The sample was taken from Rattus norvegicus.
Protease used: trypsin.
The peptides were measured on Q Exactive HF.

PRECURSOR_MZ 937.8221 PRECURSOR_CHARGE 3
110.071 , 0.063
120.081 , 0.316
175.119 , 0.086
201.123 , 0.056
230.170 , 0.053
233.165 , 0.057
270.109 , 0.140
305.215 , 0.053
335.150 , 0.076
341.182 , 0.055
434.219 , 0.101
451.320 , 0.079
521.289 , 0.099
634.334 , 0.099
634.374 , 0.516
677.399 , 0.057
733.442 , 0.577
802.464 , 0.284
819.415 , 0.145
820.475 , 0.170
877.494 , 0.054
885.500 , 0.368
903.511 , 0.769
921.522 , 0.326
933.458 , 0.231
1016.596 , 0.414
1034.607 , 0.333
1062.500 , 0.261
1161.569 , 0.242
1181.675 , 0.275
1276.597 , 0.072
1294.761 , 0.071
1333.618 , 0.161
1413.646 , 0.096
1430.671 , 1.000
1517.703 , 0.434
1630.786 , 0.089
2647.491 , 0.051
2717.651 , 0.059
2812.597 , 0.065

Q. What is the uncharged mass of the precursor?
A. The m/z less the proton mass (1.00728), all multiplied by 3, is 2810.444 Da.

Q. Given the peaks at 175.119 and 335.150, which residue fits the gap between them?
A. The match is cysteine (C) with carbamidomethylation: gap 160.031, residue mass 160.031.

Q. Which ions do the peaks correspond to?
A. 175.119 y1 +R, 335.150 y2 +C(cam), 434.219 y3 +V, 634.334 y5 +SI, 819.415 y7 +GQ, 933.458 y8 +N, 1062.500 y9 +E, 1161.569 y10 +V, 1276.597 y11 +D, 1333.618 y12 +G, 1430.671 y13 +P, 1517.703 y14 +S, 1630.786 y15 +I, 521.289 b2 +(tmtpro)-ES, 634.374 b3 +I, 733.442 b4 +V, 820.475 b5 +S, 921.522 b6 +T, 1034.607 b7 +L, 1181.675 b8 +F, 1294.761 b9 +I, 1413.646 y13-NH3, 802.464 b5-H2O, 903.511 b6-H2O, 1016.596 b7-H2O, 201.123 internal SI, 270.109 internal PGD, 120.081 imm. F, 305.215 intact tag

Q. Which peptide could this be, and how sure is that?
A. (tmtpro)-ESIVSTLFISPGDVENGQSIVC(cam)R
Match confidence: high, 99%

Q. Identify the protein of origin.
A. Kirre like nephrin family adhesion molecule 3 (Kirrel3, A0A8I5ZQV3), residues 206 to 228 (shared; other genes: 1).

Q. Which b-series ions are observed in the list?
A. b2, b3, b4, b5, b6, b7, b8 and b9.

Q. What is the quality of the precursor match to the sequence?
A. Expected m/z 937.8221; deviation 0.0 ppm.

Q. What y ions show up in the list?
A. y1, y2, y3, y5, y7, y8, y9, y10, y11, y12, y13, y14 and y15.